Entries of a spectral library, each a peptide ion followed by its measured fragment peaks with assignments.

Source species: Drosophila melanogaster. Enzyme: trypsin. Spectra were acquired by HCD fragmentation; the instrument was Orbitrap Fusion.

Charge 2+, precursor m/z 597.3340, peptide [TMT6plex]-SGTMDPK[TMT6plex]
1038.542, 95
1036.535, 100
1035.536, 54
964.498, 31
877.467, 24 y6
836.403, 18
724.358, 24
721.339, 778 b5
703.329, 26 b5-H2O
688.420, 18
677.313, 19
649.355, 51
610.315, 20
606.312, 54 b4
588.356, 35 y3
588.329, 31 prec-H2O++
587.372, 16
578.317, 27 a4
504.335, 28
475.271, 68 b3
473.329, 1000 y2
473.257, 26
472.326, 17
447.277, 31 a3
433.297, 25
411.209, 21
376.276, 100 y1
374.224, 32 b2
362.683, 63
317.202, 68 b1
316.198, 17
305.661, 23
291.664, 22
289.207, 28 a1
248.181, 27
230.170, 322 tag ion
188.160, 25
186.153, 17
176.160, 20
175.119, 18
P(correct): 0.99

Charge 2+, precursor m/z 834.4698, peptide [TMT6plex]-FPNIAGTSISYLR
1512.813, 119
1510.806, 171
1509.805, 79
1438.768, 71
1291.700, 549 y12
1273.690, 46 y12-H2O
1194.648, 61 y11
1080.604, 71 y10
1031.528, 39
1017.556, 51 b8
999.547, 31 b8-H2O
967.520, 183 y9
930.524, 33 b7
896.484, 115 y8
829.477, 45 b6
821.481, 46
786.456, 48
772.455, 66 b5
738.414, 39 y6
701.418, 81 b4
673.423, 74 a4
638.408, 30
588.334, 120 b3
587.323, 61
538.298, 44 y4
377.238, 420 b1
376.275, 71
349.243, 421 a1
325.187, 72 internal PNI
288.203, 31 y2
271.176, 49 y2-NH3
230.170, 1000 tag ion
212.103, 161 internal PN
188.160, 60
186.153, 36
176.160, 50
175.119, 179 y1
173.150, 31
158.092, 30 y1-NH3
136.076, 55 imm. Y
P(correct): 0.99

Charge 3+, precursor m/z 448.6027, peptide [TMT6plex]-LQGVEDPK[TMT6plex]
871.473, 59 b6
756.446, 60 b5
728.451, 23 a5
717.399, 31 y4
699.388, 26 y4-H2O
627.403, 221 b4
610.376, 17 b4-NH3
599.408, 206 a4
588.356, 51 y3
582.382, 20
574.376, 84
528.334, 951 b3
527.331, 17
511.308, 58 b3-NH3
500.340, 94 a3
484.345, 17
477.323, 46
473.328, 1000 y2
471.313, 380 b2
443.318, 52 a2
386.260, 17
376.276, 598 y1
360.281, 85
343.254, 239 b1
336.218, 26
315.259, 103 a1
291.694, 22
287.692, 38
277.163, 50
248.181, 20
245.077, 24 internal ED
242.160, 30
237.168, 322 y2++
236.160, 50
230.170, 318 tag ion
227.066, 76 internal ED-H2O
222.163, 35
199.071, 42
185.092, 22
181.061, 40
P(correct): 0.99

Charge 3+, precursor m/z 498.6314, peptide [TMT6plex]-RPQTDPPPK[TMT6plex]
827.460, 107 b5
810.433, 52 b5-NH3
747.448, 53 prec++
672.341, 46
671.335, 25
670.334, 22
667.437, 253 y4
618.404, 37
594.358, 49 b3-NH3
570.383, 287 y3
512.318, 23
505.320, 24
483.326, 45 b2
473.330, 347 y2
462.760, 45 b6++
442.757, 23
442.194, 24 internal PQTD
414.233, 1000 b5++
405.228, 48 b5-H2O++
392.220, 56
386.272, 35 b1
378.240, 260
376.276, 226 y1
369.246, 81
365.233, 33
361.266, 112
356.228, 28
343.255, 234
342.722, 76
334.221, 23 y4++
315.260, 143
285.695, 68 y3++
251.151, 34
248.181, 22
230.171, 310 tag ion
226.119, 22 internal PQ
195.113, 24 internal PP
175.119, 26
166.062, 25
156.077, 74
P(correct): 0.99

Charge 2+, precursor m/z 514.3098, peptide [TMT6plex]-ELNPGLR
872.492, 633
870.485, 572
869.485, 313
855.466, 43
853.500, 96 b6
825.505, 109 a6
798.448, 121
740.415, 510 b5
723.387, 44 b5-NH3
683.393, 53 b4
670.341, 78
669.405, 316 y6
586.340, 1000 b3
558.345, 105 a3
556.321, 78 y5
543.335, 85
542.351, 125
539.294, 98 y5-NH3
507.277, 80
505.304, 62 prec-H2O++
482.816, 96
472.297, 263 b2
444.302, 65 a2
442.278, 239 y4
425.251, 378 y4-NH3
414.292, 85
382.245, 59
376.276, 149
359.213, 309 b1
331.218, 122 a1
298.140, 53
271.177, 67 y2-NH3
270.145, 60
268.166, 65 internal PGL
257.171, 68
230.170, 422 tag ion
175.119, 540 y1
158.093, 121 y1-NH3
156.077, 102
155.082, 65 internal PG
P(correct): 0.99

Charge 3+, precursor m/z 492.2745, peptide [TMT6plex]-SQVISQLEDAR
829.477, 86
827.469, 92
826.466, 40
818.400, 323 y7
755.432, 30
744.444, 34 b5
731.368, 61 y6
726.435, 55 b5-H2O
714.339, 62 y6-NH3
657.413, 130 b4
643.434, 43
629.418, 24 a4
608.364, 48
603.310, 200 y5
544.329, 872 b3
530.350, 87
516.334, 315 a3
490.225, 153 y4
472.215, 26 y4-H2O
456.338, 38
445.261, 1000 b2
427.250, 62 b2-H2O
417.266, 130 a2
376.275, 54
361.183, 98 y3
358.161, 24 internal LED
344.156, 32 y3-NH3
343.254, 39
334.229, 89
329.182, 28 internal ISQ
317.202, 145 b1
246.156, 655 y2
230.170, 184 tag ion
229.129, 55 y2-NH3
216.098, 116 internal SQ
209.137, 29
197.129, 27
181.061, 26
175.119, 129 y1
158.092, 57 y1-NH3
P(correct): 0.99